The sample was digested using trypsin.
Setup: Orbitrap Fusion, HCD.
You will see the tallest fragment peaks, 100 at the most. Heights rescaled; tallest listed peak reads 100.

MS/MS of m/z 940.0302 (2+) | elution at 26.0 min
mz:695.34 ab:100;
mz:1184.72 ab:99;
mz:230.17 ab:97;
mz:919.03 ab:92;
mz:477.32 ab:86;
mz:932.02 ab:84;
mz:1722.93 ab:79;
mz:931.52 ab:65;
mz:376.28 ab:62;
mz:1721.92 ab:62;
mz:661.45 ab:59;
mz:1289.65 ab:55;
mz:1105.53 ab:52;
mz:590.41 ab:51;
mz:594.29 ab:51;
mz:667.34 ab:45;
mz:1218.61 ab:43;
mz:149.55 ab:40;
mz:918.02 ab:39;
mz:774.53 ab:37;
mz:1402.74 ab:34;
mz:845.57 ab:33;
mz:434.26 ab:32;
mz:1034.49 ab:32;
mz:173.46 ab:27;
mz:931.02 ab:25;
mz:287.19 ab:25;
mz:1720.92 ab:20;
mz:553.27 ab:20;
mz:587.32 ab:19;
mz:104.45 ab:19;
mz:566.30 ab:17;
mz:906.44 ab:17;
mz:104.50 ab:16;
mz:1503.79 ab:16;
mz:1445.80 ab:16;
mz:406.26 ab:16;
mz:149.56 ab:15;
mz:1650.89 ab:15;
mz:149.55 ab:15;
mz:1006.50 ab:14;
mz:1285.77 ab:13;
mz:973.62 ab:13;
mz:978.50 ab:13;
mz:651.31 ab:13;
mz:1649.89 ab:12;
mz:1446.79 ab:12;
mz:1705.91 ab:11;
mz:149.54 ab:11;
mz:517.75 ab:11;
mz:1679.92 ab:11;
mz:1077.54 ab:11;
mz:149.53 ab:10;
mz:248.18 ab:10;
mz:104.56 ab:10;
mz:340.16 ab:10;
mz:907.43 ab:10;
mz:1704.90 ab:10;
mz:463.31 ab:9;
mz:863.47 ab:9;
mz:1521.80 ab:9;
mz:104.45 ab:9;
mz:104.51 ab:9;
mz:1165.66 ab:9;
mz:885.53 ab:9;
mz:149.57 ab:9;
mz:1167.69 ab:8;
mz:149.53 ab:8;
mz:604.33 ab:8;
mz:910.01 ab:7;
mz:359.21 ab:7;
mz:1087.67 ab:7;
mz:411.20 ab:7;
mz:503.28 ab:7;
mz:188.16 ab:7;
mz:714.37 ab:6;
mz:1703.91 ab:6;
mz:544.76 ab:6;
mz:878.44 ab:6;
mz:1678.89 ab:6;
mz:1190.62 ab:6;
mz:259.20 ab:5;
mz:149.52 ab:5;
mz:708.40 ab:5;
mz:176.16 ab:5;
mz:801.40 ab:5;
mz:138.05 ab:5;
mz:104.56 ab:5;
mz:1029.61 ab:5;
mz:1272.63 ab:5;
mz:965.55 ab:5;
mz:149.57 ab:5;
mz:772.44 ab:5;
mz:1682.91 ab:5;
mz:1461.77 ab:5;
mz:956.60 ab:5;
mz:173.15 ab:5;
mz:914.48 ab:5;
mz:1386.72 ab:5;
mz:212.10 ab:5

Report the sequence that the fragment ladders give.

For precursor m/z 940.0302 and charge 2+: neutral mass 1878.046 Da.

y series read C-terminus first; origin at water plus a proton (19.018):
y1 376.28: +357.26 = K(+229.16)
y2 477.32: +101.04 = T
y3 590.41: +113.09 = L/I
y4 661.45: +71.04 = A
y5 774.53: +113.08 = L/I
y6 845.57: +71.04 = A
y7 973.62: +128.05 = Q
y8 1087.67: +114.05 = N
y9 1184.72: +97.05 = P
y10 1285.77: +101.05 = T
y11 1445.80: +160.03 = C(+57.02)
Beyond the last y ion, up to the whole peptide (MH+): 433.25 = possibly F + G, after taking off the terminal +229.16

b series, reading in from the N-terminus, initial value a proton (1.007):
b1 287.19: +286.18 = G with the terminal +229.16
b2 434.26: +147.07 = F
b3 594.29: +160.03 = C(+57.02)
b4 695.34: +101.05 = T
b6 906.44: +211.10 = possibly N + P
b7 1034.49: +128.05 = Q
b8 1105.53: +71.04 = A
b9 1218.61: +113.08 = L/I
b10 1289.65: +71.04 = A
b11 1402.74: +113.09 = L/I
b12 1503.79: +101.05 = T
The gap from the last b ion to the whole peptide (MH+, less water) is 357.25, which corresponds to K(+229.16)

The match is [TMT6plex]-GFC[Carbamidomethyl]TPNQALAITK[TMT6plex] (calculated mass 1878.044 Da). Telling L from I takes more than these masses.

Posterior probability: 99%
Fragment annotation:
- y_1, 376.28
- y_2, 477.32
- y_3, 590.41
- y_4, 661.45
- y_5, 774.53
- y_6, 845.57
- y_7, 973.62
- y_8, 1087.67
- y_9, 1184.72
- y_10, 1285.77
- y_11, 1445.80
- b_1, 287.19
- b_2, 434.26
- b_3, 594.29
- b_4, 695.34
- b_6, 906.44
- b_7, 1034.49
- b_8, 1105.53
- b_9, 1218.61
- b_10, 1289.65
- b_11, 1402.74
- b_12, 1503.79
- y_7-NH3, 956.60
- y_9-NH3, 1167.69
- b_10-NH3, 1272.63
- a_1, 259.20
- a_2, 406.26
- a_3, 566.30
- a_4, 667.34
- a_6, 878.44
- a_7, 1006.50
- a_8, 1077.54
- a_9, 1190.62
- parent-H2O++, 931.02
- parent-NH3++, 931.52
- internal PN, 212.10
- internal PNQ, 340.16
- internal PNQA, 411.20
- whole tag, 230.17
- parent-NH3++ M+1, 932.02